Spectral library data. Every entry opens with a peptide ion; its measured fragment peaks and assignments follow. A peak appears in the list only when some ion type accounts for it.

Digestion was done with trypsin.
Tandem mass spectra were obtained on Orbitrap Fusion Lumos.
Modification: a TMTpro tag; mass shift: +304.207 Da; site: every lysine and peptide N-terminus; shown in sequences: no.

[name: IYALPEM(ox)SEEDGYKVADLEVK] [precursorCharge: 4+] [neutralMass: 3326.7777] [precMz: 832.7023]
MZ  rel_int  ion
227.102  88  internal PE
305.215  87  tag ion
374.137  156  internal PEM(ox)
418.299  206  b1
451.320  456  y1
461.169  55  internal PEM(ox)S
532.376  66  y2-H2O
550.388  371  y2
581.363  124  b2
590.209  77  internal PEM(ox)SE
652.398  625  b3
679.430  161  y3
737.488  81  a4
755.482  67  y8²⁺
765.483  999  b4
768.415  47  internal DGYK
792.512  116  y4
865.514  77  y10²⁺
907.536  111  y5
923.033  51  y11²⁺
978.577  118  y6
991.573  105  b6
1077.650  75  y7
END
Confidence: 99%

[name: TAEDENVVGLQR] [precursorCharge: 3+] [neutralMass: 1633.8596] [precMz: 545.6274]
MZ  rel_int  ion
217.082  28  internal ED-CO
227.066  33  internal ED-H2O
245.076  128  internal ED
286.151  101  y2-NH3
303.177  56  y2
305.214  35  tag ion
316.114  18  internal AED
341.109  22  internal DEN-H2O
359.118  26  internal DEN
399.235  24  y3-NH3
406.262  154  b1
416.261  57  y3
449.303  27  a2
456.256  49  y4-NH3
459.288  47  b2-H2O
473.282  861  y4
477.299  274  b2
555.323  53  y5-NH3
572.350  999  y5
578.346  49  a3
606.341  362  b3
671.418  141  y6
703.357  61  b4-H2O
721.369  547  b4
785.461  123  y7
822.417  59  a5
832.400  28  b5-H2O
850.410  373  b5
936.459  71  a6
946.445  33  b6-H2O
947.426  34  b6-NH3
964.453  396  b6
1063.521  17  b7
END
Confidence: 99%